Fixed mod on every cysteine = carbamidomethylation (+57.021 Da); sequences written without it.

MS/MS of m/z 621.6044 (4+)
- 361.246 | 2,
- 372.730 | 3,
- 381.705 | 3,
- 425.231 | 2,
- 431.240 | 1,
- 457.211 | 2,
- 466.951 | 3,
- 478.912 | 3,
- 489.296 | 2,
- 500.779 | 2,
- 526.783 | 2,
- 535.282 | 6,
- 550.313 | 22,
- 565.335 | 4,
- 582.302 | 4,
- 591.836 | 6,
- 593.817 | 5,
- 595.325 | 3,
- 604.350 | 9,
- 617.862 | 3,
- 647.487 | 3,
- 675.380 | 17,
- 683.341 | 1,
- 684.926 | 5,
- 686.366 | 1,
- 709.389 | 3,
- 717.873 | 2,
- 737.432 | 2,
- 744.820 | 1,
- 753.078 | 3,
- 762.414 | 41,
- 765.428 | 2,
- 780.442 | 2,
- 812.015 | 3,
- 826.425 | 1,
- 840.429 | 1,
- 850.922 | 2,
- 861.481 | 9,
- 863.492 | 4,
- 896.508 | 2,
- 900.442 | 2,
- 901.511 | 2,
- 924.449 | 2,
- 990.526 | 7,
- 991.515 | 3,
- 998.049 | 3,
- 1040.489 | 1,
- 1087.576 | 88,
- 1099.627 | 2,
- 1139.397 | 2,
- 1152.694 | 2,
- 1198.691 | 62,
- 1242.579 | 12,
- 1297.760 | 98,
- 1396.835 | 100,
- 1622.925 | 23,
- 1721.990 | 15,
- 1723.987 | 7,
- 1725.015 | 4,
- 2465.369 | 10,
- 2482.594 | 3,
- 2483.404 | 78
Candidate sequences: {"LLHK(hib)GHEVVVVVPEVSWQLTK": "90%"}
Calculated monoisotopic mass: 2482.3948 Da | Precursor mass error: -2.5 ppm | Bond coverage: 12 of 20 | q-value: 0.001 | Protein: UDP-glucuronosyltransferase 1A7 (Ugt1a7, Q6ZQM8) | Protein positions: 48-68 | Species: Mus musculus | Observed mass: 2482.388 Da | Order taken from the database: H3-V8, L19-K21
Peak annotations:
- 361.246 | 2 "y3",
- 372.730 | 3 "?",
- 381.705 | 3 "y6²⁺",
- 425.231 | 2 "?",
- 431.240 | 1 "y7²⁺",
- 457.211 | 2 "?",
- 466.951 | 3 "?",
- 478.912 | 3 "?",
- 489.296 | 2 "y4",
- 500.779 | 2 "b8²⁺",
- 526.783 | 2 "?",
- 535.282 | 6 "y9-H2O²⁺",
- 550.313 | 22 "b9²⁺",
- 565.335 | 4 "?",
- 582.302 | 4 "?",
- 591.836 | 6 "?",
- 593.817 | 5 "y10²⁺",
- 595.325 | 3 "?",
- 604.350 | 9 "?",
- 617.862 | 3 "?",
- 647.487 | 3 "?",
- 675.380 | 17 "y5",
- 683.341 | 1 "?",
- 684.926 | 5 "?",
- 686.366 | 1 "?",
- 709.389 | 3 "?",
- 717.873 | 2 "?",
- 737.432 | 2 "?",
- 744.820 | 1 "?",
- 753.078 | 3 "y19³⁺",
- 762.414 | 41 "y6",
- 765.428 | 2 "?",
- 780.442 | 2 "?",
- 812.015 | 3 "?",
- 826.425 | 1 "?",
- 840.429 | 1 "?",
- 850.922 | 2 "?",
- 861.481 | 9 "y7",
- 863.492 | 4 "?",
- 896.508 | 2 "b16-NH3²⁺",
- 900.442 | 2 "?",
- 901.511 | 2 "?",
- 924.449 | 2 "?",
- 990.526 | 7 "y8",
- 991.515 | 3 "?",
- 998.049 | 3 "b17²⁺",
- 1040.489 | 1 "?",
- 1087.576 | 88 "y9",
- 1099.627 | 2 "b9",
- 1139.397 | 2 "?",
- 1152.694 | 2 "?",
- 1198.691 | 62 "b10",
- 1242.579 | 12 "?",
- 1297.760 | 98 "b11",
- 1396.835 | 100 "b12",
- 1622.925 | 23 "b14",
- 1721.990 | 15 "b15",
- 1723.987 | 7 "?",
- 1725.015 | 4 "?",
- 2465.369 | 10 "?",
- 2482.594 | 3 "?",
- 2483.404 | 78 "p"

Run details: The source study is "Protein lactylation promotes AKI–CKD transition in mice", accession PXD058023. In terms of species, the sample is from Mus musculus. Sample details: material: kidney. Peptides were generated by digestion with trypsin. The spectra were recorded on timsTOF Pro. The peak lists were processed by MaxQuant, which moves fragments of known charge to their 1+ m/z.